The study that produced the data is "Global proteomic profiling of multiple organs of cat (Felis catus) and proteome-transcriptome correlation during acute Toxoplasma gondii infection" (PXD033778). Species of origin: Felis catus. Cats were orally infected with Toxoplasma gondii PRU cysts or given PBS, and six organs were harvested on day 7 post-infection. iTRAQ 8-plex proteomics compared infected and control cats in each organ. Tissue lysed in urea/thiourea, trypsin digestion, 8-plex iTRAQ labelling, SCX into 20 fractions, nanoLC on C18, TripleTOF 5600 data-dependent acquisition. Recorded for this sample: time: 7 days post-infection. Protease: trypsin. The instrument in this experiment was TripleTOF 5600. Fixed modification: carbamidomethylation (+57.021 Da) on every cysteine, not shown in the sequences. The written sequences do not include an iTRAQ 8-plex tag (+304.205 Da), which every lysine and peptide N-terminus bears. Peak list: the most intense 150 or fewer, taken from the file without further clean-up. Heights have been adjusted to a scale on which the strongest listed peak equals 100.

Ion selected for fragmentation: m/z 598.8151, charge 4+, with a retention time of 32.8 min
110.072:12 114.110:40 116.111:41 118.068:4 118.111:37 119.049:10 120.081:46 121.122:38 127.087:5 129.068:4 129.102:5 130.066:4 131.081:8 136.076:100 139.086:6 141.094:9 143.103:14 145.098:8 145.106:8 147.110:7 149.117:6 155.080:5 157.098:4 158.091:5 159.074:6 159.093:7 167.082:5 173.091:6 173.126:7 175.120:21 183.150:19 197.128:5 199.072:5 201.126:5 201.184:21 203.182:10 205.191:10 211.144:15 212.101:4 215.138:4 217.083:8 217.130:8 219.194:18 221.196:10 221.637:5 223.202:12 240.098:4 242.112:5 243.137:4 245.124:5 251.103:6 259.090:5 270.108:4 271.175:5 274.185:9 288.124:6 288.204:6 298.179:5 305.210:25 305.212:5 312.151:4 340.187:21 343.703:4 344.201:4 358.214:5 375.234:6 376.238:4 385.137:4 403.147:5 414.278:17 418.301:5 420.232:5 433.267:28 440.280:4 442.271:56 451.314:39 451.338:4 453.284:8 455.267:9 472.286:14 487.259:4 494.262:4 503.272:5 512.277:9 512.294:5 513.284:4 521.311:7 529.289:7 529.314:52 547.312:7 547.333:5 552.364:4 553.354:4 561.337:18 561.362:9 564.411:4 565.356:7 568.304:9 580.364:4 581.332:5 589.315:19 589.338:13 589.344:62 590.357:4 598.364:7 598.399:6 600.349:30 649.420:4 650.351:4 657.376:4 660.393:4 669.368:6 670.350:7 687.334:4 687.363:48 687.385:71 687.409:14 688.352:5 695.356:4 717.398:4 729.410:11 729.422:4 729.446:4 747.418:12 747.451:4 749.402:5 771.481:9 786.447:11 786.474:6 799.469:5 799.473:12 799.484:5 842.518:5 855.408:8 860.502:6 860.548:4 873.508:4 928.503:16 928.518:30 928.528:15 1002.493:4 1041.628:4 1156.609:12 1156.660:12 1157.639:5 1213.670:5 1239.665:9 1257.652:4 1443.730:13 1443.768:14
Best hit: HFPIEIDTADYVSAGPSIR
Assignment confidence: 0.99
Modifications: only the fixed ones; Precursor error: -2.7 ppm; Explained intensity: 48%; Cleavages seen: 16 of 18; Protein's organism: Felis catus; Precursor neutral mass: 2391.231 Da; Stretches of unproven order: A9-D10, S13-A14
Identified fragments: 110.072 = imm H, 114.110 = reporter ion, 116.111 = reporter ion, 118.111 = reporter ion, 121.122 = reporter ion, 127.087 = int. GP-CO, 136.076 = imm Y, 145.098 = int. TA-CO, 155.080 = int. GP, 158.091 = y1-NH3, 173.091 = int. TA, 175.120 = y1, 183.150 = int. PI-CO, 199.072 = int. DT-H2O, 211.144 = int. PI, 217.083 = int. DT, 221.637 = b1++, 242.112 = int. GPS, 271.175 = y2-NH3, 288.204 = y2, 305.212 = whole tag, 340.187 = int. PIE, 343.703 = b3++, 358.214 = y3-NH3, 375.234 = y3, 403.147 = int. DTAD, 414.278 = a1, 442.271 = b1, 455.267 = y4-NH3, 472.286 = y4, 512.277 = y5-NH3, 512.294 = b6-H2O++, 513.284 = y5-NH3 13C, 521.311 = b6++, 529.314 = y5, 561.337 = a2, 589.338 = b2, 669.368 = y7-H2O, 670.350 = y7-NH3, 687.385 = y7, 771.481 = a4, 786.447 = y8, 799.473 = b4, 928.518 = b5, 1156.609 = b7, 1239.665 = b8-H2O, 1257.652 = b8, 1443.730 = b10